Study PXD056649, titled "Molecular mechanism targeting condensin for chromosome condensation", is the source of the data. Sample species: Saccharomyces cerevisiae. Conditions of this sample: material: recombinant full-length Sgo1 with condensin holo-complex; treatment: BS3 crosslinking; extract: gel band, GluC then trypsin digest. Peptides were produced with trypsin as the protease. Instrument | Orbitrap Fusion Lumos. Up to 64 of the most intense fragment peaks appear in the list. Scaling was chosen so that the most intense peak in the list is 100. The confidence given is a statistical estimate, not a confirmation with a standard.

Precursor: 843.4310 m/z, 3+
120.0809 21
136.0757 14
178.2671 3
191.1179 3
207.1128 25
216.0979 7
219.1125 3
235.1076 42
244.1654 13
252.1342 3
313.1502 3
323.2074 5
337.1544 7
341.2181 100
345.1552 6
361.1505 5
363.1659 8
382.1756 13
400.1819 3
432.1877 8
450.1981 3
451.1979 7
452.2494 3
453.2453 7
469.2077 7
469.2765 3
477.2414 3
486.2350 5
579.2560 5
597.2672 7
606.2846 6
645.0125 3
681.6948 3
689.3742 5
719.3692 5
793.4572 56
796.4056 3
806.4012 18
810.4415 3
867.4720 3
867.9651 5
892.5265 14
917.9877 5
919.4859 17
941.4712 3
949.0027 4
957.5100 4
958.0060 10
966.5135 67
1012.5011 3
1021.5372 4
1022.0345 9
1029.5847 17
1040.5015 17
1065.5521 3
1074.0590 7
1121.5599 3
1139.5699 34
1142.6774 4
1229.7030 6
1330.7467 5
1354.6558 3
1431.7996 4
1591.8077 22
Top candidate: YAFSQPTNSTTTSLHVPNLQPPK [high, 99%]
Mods: none
Elemental formula: C113H174N30O36
Calculated monoisotopic mass: 2527.2707 Da
Precursor mass error: +0.2 ppm
Bond coverage: 17 of 22
Organism: Saccharomyces cerevisiae
Observed mass: 2527.271 Da
Fragment assignments:
- 120.0809: Imm-F
- 136.0757: Imm-Y
- 191.1179: internal AF-28
- 207.1128: a2
- 216.0979: internal SQ
- 219.1125: internal AF
- 235.1076: b2
- 244.1654: y2
- 313.1502: internal SQP
- 323.2074: y3-18
- 341.2181: y3
- 345.1552: internal FSQ-18
- 363.1659: internal FSQ
- 382.1756: b3
- 400.1819: internal PTNS
- 451.1979: b4-18
- 452.2494: y4-17
- 453.2453: internal PNLQ
- 469.2077: b4
- 469.2765: y4
- 579.2560: b5-18
- 597.2672: b5
- 793.4572: y7
- 810.4415: y15^2
- 867.4720: y16^2
- 892.5265: y8
- 917.9877: y17^2
- 957.5100: y18-18^2
- 958.0060: y18-17^2
- 966.5135: y18^2
- 1021.5372: y19-18^2
- 1022.0345: y19-17^2
- 1029.5847: y9
- 1065.5521: y20-17^2
- 1074.0590: y20^2
- 1142.6774: y10
- 1229.7030: y11
- 1330.7467: y12
- 1431.7996: y13
Probable second peptide in the scan: TMM[Oxidation]TFGKPEEEDSILSLEQSSR, charge 3, m/z 844.39; its peaks: y4 477.2414, y5 606.2846, y6 719.3692, y7 806.4012, y8 919.4859